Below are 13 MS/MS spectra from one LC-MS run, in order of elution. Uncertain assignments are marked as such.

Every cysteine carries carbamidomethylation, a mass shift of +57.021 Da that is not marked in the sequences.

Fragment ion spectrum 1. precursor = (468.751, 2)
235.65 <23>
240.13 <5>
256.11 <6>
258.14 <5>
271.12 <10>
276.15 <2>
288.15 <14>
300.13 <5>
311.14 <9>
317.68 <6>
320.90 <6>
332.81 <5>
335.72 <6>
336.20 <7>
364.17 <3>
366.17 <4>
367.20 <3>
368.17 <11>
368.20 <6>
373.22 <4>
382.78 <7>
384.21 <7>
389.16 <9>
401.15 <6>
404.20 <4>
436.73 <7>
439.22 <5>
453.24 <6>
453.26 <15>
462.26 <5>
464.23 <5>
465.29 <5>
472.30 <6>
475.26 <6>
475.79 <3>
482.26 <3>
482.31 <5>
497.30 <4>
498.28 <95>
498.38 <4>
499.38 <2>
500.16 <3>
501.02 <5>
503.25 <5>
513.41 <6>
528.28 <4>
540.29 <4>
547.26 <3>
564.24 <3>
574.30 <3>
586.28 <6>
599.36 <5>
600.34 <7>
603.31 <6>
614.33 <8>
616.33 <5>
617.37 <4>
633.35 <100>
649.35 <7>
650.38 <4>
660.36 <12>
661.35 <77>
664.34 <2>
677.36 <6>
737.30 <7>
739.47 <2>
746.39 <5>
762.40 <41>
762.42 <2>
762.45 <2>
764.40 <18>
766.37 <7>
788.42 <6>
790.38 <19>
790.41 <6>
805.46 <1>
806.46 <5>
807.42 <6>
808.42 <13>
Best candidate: MRPLYEK (very likely, 85%)
Modifications: none
Peak annotations:
276.15,y2
439.22,y3
649.35,y5
805.46,y6
288.15,b2
498.28,b4
661.35,b5
790.38,b6
788.42,y6-NH3
271.12,b2-NH3
367.20,b3-H2O
368.17,b3-NH3
633.35,a5
762.40,a6
503.25,int. PLYE

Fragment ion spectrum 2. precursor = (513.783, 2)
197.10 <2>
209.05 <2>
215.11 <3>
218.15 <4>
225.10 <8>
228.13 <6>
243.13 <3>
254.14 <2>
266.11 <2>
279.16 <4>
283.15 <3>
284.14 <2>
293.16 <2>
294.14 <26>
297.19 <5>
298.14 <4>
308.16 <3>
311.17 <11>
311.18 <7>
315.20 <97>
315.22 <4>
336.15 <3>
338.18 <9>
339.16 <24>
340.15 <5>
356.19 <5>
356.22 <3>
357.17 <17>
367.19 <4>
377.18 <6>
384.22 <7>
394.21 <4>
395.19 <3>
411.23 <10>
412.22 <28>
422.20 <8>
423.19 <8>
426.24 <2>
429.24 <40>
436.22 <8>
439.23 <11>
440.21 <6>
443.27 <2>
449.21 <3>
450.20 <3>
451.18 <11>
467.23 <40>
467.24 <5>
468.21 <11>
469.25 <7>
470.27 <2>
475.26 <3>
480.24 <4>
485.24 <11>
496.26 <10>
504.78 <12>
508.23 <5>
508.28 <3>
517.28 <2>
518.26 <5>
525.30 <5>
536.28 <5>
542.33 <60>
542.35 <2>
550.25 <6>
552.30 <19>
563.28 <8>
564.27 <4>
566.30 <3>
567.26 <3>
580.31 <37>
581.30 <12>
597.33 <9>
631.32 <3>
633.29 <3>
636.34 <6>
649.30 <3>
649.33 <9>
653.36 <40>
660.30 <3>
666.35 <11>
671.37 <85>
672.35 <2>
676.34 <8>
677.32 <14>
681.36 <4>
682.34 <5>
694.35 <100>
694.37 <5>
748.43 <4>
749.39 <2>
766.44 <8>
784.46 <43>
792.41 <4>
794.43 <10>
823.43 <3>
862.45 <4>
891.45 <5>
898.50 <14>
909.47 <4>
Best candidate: QNLELNPAK (near certain, 99%)
Modifications: none
Peak annotations:
218.15,y2
315.20,y3
429.24,y4
542.33,y5
671.37,y6
784.46,y7
898.50,y8
356.19,b3
485.24,b4
297.19,y3-H2O
411.23,y4-H2O
412.22,y4-NH3
525.30,y5-NH3
653.36,y6-H2O
766.44,y7-H2O
384.22,y7-NH3 2+
225.10,b2-H2O
338.18,b3-H2O
339.16,b3-NH3
467.23,b4-H2O
468.21,b4-NH3
580.31,b5-H2O
581.30,b5-NH3
694.35,b6-H2O
862.45,b8-H2O
504.78,p-H2O 2+
228.13,int. NL
243.13,int. LE
356.22,int. LEL
357.17,int. NLE

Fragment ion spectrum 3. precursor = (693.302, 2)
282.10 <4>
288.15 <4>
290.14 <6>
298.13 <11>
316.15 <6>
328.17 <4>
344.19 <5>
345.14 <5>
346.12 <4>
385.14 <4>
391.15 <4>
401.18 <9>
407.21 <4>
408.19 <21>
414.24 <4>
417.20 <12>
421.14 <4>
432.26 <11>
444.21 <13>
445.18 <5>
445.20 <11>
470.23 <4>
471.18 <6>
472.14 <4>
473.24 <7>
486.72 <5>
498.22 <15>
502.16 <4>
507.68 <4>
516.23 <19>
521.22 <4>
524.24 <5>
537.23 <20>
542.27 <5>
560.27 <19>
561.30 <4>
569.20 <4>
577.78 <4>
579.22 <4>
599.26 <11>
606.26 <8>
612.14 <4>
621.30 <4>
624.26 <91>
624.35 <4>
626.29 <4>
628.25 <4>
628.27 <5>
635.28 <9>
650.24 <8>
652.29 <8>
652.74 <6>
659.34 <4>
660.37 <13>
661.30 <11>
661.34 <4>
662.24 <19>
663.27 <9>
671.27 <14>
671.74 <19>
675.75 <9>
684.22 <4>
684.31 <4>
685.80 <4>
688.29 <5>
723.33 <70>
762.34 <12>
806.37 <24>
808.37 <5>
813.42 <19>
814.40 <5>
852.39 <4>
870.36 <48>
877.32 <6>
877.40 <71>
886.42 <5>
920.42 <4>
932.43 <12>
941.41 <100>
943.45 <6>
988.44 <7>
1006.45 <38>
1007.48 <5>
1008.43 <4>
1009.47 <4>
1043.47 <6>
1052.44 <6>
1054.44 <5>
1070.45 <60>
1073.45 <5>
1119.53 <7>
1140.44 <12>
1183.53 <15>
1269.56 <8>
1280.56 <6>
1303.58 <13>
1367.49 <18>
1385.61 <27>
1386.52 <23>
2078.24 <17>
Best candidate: DSIEAM[Oxidation]VSEM[Oxidation]NK (near certain, 99%)
Modifications: oxidation on M6 and oxidation on M10
Peak annotations:
408.19,y3
537.23,y4
624.26,y5
723.33,y6
870.36,y7
941.41,y8
1070.45,y9
1183.53,y10
316.15,b3
445.20,b4
516.23,b5
663.27,b6
762.34,b7
473.24,y4-CH4SO
560.27,y5-CH4SO
606.26,y5-H2O
659.34,y6-CH4SO
806.37,y7-CH4SO
877.40,y8-CH4SO
1006.45,y9-CH4SO
1052.44,y9-H2O
1119.53,y10-CH4SO
298.13,b3-H2O
498.22,b5-H2O
599.26,b6-CH4SO
288.15,a3
417.20,a4
661.30,p-CH4SO 2+

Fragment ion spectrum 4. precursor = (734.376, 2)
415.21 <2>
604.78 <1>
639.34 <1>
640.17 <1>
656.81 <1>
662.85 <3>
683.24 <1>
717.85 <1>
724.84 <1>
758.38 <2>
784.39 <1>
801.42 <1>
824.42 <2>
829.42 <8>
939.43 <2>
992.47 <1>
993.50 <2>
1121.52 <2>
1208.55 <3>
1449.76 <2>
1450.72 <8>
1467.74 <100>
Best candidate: RALSTDNAYESLK (near certain, 99%)
Modifications: none
Peak annotations:
639.34,y5
824.42,y7
939.43,y8
758.38,b7
829.42,b8
415.21,b8 2+
992.47,b9
1121.52,b10
1208.55,b11
604.78,b11 2+
801.42,a8
1467.74,p

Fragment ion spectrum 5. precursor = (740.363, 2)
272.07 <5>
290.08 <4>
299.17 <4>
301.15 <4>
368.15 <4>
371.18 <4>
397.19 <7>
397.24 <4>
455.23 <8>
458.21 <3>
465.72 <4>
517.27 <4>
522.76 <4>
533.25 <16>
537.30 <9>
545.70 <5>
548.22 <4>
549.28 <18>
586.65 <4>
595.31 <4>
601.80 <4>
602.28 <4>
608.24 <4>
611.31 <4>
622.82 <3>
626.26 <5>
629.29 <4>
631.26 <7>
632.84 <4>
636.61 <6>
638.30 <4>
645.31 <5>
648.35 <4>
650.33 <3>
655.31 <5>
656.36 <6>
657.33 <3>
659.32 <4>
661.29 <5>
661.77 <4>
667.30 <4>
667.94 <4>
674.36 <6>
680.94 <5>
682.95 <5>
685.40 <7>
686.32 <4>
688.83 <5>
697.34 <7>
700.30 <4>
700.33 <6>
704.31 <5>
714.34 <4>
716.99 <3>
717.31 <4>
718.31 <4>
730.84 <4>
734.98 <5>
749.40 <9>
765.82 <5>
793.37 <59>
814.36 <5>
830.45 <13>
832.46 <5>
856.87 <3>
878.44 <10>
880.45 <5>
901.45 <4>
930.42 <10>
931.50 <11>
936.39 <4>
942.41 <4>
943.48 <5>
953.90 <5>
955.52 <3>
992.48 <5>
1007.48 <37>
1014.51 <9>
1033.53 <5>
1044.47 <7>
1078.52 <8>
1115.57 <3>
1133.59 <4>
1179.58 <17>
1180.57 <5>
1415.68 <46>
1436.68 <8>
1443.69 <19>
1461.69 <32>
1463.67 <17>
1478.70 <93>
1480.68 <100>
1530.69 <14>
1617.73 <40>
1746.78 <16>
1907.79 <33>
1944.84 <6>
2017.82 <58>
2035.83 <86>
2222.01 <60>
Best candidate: ATQTAEETVNM[Oxidation]IR (very likely, 90%)
Modifications: oxidation on M11
Peak annotations:
549.28,y4
648.35,y5
749.40,y6
878.44,y7
1007.48,y8
1078.52,y9
1179.58,y10
301.15,b3
602.28,b6
685.40,y6-CH4SO
1115.57,y10-CH4SO
645.31,y11-H2O 2+
455.23,b5-H2O
814.36,b8-H2O

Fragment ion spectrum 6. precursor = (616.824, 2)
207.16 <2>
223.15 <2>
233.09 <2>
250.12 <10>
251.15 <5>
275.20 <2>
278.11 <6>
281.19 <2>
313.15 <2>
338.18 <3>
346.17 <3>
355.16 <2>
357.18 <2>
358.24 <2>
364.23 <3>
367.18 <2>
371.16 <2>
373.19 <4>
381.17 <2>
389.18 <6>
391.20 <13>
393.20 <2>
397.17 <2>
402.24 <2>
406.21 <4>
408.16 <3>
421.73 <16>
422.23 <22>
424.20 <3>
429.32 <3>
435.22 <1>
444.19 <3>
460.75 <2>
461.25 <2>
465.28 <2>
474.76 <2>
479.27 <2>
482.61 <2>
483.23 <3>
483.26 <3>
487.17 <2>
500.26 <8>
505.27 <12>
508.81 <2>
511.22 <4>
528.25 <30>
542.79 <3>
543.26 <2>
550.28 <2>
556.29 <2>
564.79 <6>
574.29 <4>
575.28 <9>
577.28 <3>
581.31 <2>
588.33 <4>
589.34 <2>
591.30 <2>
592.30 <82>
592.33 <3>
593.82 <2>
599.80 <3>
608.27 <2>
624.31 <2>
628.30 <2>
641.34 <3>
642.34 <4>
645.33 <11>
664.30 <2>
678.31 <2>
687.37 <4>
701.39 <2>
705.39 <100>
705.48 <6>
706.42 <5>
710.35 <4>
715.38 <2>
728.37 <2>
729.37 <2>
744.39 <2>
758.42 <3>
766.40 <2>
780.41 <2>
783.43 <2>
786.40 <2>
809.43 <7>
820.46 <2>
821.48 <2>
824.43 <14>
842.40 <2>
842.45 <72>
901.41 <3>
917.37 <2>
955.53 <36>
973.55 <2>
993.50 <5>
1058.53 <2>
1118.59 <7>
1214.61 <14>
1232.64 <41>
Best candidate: NYLHISVGSSR (near certain, 99%)
Modifications: none
Peak annotations:
406.21,y4
505.27,y5
592.30,y6
705.39,y7
842.45,y8
421.73,y8 2+
955.53,y9
1118.59,y10
278.11,b2
391.20,b3
528.25,b4
641.34,b5
728.37,b6
1058.53,b10
389.18,y4-NH3
574.29,y6-H2O
575.28,y6-NH3
687.37,y7-H2O
824.43,y8-H2O
373.19,b3-H2O
511.22,b4-NH3
624.31,b5-NH3
710.35,b6-H2O
809.43,b7-H2O
250.12,a2
1232.64,p
223.15,int. LH-CO
251.15,int. LH
338.18,int. HIS
364.23,int. LHI

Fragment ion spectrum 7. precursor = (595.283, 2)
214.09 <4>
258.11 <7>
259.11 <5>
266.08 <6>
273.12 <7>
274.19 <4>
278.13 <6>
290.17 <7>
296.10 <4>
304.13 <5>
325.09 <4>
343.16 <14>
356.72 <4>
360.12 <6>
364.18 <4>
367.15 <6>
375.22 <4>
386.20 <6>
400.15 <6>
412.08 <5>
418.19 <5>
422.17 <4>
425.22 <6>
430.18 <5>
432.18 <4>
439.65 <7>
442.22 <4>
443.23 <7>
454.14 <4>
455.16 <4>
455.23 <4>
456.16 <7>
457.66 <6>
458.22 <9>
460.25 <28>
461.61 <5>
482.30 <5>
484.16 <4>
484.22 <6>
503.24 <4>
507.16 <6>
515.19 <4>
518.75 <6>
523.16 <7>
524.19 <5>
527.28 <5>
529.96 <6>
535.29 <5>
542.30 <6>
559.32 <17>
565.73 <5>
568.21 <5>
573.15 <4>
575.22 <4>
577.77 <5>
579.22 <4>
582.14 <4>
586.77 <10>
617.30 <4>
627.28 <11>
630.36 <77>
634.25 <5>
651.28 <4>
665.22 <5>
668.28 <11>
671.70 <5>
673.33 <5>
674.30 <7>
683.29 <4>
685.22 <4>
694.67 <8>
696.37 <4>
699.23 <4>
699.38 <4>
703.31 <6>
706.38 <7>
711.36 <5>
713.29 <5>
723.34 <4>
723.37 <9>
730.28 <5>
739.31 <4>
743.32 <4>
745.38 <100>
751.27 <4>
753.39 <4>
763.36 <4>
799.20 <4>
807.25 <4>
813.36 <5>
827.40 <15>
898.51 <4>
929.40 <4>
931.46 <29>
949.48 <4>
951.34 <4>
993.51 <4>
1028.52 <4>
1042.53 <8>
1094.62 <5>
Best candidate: SGNWDAVGIDR (near certain, 99%)
Modifications: none
Peak annotations:
460.25,y4
559.32,y5
630.36,y6
745.38,y7
931.46,y8
259.11,b3
273.12,y2-NH3
386.20,y3-NH3
443.23,y4-NH3
542.30,y5-NH3
713.29,b7-NH3
586.77,p-NH3 2+
343.16,int. DAVG

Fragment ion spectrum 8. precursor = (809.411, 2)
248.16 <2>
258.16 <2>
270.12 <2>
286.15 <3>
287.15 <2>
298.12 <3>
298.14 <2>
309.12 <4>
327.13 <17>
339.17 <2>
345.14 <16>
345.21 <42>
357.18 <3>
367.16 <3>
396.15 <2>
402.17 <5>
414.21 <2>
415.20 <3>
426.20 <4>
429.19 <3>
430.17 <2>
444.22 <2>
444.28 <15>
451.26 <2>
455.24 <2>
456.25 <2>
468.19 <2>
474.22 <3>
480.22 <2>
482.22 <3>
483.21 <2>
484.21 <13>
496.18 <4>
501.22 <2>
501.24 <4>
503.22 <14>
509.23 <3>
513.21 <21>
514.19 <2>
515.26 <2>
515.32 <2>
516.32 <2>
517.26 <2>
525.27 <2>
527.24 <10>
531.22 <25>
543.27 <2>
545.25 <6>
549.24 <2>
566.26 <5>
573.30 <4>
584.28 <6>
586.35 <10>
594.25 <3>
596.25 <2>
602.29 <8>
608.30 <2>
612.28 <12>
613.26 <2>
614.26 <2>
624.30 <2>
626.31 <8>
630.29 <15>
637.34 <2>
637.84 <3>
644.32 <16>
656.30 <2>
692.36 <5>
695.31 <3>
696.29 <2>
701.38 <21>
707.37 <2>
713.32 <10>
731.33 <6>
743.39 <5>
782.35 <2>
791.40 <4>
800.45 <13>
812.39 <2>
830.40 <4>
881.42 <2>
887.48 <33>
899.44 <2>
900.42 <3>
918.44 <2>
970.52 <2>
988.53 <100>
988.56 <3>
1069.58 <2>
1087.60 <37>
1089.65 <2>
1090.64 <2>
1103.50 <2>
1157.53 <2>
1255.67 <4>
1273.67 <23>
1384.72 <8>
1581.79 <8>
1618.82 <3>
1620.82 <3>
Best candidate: ESQWVTSVDAAVPTK (near certain, 99%)
Modifications: none
Peak annotations:
248.16,y2
345.21,y3
444.28,y4
515.32,y5
586.35,y6
701.38,y7
800.45,y8
887.48,y9
988.53,y10
1087.60,y11
1273.67,y12
637.34,y12 2+
345.14,b3
531.22,b4
630.29,b5
731.33,b6
1103.50,b10
970.52,y10-H2O
1069.58,y11-H2O
1255.67,y12-H2O
692.36,y13-H2O 2+
327.13,b3-H2O
513.21,b4-H2O
514.19,b4-NH3
612.28,b5-H2O
613.26,b5-NH3
713.32,b6-H2O
503.22,a4
602.29,a5
357.18,int. VDAA
402.17,int. SQW
414.21,int. QWV
501.24,int. SQWV
515.26,int. QWVT
637.84,y12 2+ isotope

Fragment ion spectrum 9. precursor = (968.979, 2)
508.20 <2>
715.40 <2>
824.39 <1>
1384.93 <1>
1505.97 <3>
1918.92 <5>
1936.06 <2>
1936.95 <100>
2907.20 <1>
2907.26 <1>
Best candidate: KGESVTINSGLTEIMDDK (toss-up, 60%)
Peak annotations:
508.20,y4
715.40,b7
1936.95,p

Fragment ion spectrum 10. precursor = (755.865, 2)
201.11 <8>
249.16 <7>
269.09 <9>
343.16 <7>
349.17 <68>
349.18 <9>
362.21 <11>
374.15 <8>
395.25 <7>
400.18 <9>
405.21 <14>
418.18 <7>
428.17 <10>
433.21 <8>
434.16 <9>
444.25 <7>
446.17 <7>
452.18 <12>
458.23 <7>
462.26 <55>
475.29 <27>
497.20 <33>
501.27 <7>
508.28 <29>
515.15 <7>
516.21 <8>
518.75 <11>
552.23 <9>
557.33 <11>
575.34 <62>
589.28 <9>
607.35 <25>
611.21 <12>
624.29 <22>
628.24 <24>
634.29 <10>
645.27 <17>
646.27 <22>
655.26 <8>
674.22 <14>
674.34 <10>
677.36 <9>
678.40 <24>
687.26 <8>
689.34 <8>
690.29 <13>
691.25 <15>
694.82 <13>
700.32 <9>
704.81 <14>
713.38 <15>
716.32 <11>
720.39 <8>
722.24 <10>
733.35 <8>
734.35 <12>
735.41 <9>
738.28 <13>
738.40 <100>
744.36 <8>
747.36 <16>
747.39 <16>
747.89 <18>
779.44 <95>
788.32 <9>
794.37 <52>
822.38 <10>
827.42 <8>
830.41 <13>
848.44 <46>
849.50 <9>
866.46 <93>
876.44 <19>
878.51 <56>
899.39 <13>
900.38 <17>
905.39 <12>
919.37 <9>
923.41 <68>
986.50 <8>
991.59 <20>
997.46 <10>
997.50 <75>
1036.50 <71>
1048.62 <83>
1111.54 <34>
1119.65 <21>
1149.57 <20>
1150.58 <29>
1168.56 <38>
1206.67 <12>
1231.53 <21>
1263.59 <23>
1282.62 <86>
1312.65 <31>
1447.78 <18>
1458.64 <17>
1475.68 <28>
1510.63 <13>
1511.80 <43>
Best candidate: DLNGNMQYLLDSK (near certain, 99%)
Modifications: none
Peak annotations:
349.17,y3
462.26,y4
575.34,y5
738.40,y6
866.46,y7
997.50,y8
1111.54,y9
1168.56,y10
1282.62,y11
343.16,b3
400.18,b4
645.27,b6
557.33,y5-H2O
720.39,y6-H2O
848.44,y7-H2O
689.34,y12-H2O 2+
497.20,b5-NH3
628.24,b6-NH3
919.37,b8-NH3
374.15,int. NMQ
405.21,int. QYL
Probable second peptide in the scan: TGM[Oxidation]SAGLVTAVLYGR/2 at m/z 756.40, with y5 607.35, b7 634.29, b8 733.35, y7 779.44, y8 878.51, y9 991.59, y10 1048.62, y11 1119.65

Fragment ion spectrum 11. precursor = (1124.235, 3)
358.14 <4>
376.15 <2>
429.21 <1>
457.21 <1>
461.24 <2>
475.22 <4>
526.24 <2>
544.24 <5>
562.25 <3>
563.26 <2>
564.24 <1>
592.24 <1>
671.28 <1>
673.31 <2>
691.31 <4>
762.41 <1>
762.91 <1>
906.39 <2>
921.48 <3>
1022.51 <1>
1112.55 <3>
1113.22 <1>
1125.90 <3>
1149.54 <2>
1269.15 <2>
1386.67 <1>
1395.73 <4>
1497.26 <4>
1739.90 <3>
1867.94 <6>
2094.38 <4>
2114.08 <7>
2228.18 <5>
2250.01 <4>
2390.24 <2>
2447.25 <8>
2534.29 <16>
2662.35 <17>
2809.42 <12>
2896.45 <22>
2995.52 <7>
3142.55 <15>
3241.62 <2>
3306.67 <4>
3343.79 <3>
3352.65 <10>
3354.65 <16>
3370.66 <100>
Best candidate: EVM[Oxidation]VSFQSGYIFVQTDKPIYTPASTVQYR (near certain, 99%)
Modifications: oxidation on M3
Peak annotations:
921.48,y8
461.24,y8 2+
1022.51,y9
1395.73,y12
762.41,y13 2+
1739.90,y15
1867.94,y16
2114.08,y18
2390.24,y20
2447.25,y21
2534.29,y22
2662.35,y23
2809.42,y24
2896.45,y25
2995.52,y26
3142.55,y27
3241.62,y28
376.15,b3
475.22,b4
562.25,b5
358.14,b3-H2O
457.21,b4-H2O
544.24,b5-H2O
691.31,b6-H2O
906.39,b8-H2O
3370.66,p

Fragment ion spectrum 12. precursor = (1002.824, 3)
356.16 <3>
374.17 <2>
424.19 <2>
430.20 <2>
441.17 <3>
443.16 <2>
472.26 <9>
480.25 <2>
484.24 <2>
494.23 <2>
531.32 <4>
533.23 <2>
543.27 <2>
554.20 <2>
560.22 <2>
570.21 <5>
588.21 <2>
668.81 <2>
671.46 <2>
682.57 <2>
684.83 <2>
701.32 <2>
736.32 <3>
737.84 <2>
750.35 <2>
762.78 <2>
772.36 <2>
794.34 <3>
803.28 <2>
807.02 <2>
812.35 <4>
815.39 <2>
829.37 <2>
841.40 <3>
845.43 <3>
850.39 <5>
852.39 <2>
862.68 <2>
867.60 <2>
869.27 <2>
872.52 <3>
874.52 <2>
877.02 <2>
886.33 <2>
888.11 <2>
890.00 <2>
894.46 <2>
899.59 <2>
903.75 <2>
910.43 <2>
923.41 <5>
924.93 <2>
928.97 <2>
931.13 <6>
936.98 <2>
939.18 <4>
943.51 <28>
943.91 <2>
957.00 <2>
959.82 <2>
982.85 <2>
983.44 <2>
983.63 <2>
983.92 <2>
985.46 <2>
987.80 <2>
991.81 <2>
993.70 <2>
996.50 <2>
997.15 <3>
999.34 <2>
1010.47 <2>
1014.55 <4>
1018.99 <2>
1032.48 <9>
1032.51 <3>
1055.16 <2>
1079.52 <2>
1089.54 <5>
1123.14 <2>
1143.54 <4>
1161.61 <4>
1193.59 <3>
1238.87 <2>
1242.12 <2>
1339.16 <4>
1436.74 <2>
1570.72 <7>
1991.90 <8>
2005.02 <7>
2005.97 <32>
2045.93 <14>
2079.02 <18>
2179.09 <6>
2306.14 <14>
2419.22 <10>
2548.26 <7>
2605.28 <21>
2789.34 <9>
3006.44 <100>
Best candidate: ESNAGELQVSDGHFVQFFAPSDLSPLSK (very likely, 90%)
Modifications: none
Peak annotations:
531.32,y5
943.51,y9
472.26,y9 2+
1014.55,y10
1161.61,y11
1436.74,y13
996.50,y18 2+
2079.02,y19
1089.54,y20 2+
2306.14,y21
2419.22,y22
2548.26,y23
2605.28,y24
588.21,b6
701.32,b7
829.37,b8
736.32,b14 2+
1570.72,b15
923.41,b17 2+
1032.48,b19 2+
441.17,b5-H2O
570.21,b6-H2O
812.35,b8-NH3
910.43,b9-H2O
2045.93,b19-H2O
997.15,p-NH3 3+
3006.44,p

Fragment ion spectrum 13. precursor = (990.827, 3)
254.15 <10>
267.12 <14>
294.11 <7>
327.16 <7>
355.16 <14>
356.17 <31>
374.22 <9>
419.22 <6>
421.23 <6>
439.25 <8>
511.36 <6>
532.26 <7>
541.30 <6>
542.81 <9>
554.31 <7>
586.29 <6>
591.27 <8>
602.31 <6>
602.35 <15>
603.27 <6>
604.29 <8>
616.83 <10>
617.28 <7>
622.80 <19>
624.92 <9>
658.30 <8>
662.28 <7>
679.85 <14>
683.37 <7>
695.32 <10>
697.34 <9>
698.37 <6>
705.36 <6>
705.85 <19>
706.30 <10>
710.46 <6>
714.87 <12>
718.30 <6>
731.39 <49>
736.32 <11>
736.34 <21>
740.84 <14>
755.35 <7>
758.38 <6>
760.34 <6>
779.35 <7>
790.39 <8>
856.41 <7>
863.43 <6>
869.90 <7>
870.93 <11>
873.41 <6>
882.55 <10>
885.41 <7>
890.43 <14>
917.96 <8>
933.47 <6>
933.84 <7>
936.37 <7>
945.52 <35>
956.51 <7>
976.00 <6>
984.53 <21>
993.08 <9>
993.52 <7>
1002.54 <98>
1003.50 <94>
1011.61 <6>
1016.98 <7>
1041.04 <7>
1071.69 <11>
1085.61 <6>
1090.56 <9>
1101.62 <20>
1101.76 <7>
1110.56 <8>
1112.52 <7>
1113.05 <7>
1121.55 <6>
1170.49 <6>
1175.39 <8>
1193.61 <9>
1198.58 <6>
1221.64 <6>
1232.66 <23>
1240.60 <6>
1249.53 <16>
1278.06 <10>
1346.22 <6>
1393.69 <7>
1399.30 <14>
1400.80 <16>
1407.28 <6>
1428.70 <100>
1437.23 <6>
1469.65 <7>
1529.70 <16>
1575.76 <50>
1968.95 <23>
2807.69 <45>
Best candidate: AILGGEYDALPEQAFYMVGTIEEVVQK (very likely, 90%)
Modifications: none
Peak annotations:
602.35,y5
731.39,y6
945.52,y8
1002.54,y9
1101.62,y10
1232.66,y11
616.83,y11 2+
698.37,y12 2+
1041.04,y18 2+
1393.69,y25 2+
541.30,b6
890.43,b9
1003.50,b10
1428.70,b14
1575.76,b15
1968.95,b18
984.53,y9-H2O
976.00,y17-NH3 2+
355.16,int. PEQ

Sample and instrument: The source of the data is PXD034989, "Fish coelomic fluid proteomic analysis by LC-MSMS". Digestion: trypsin. The mass spectrometer was timsTOF Pro.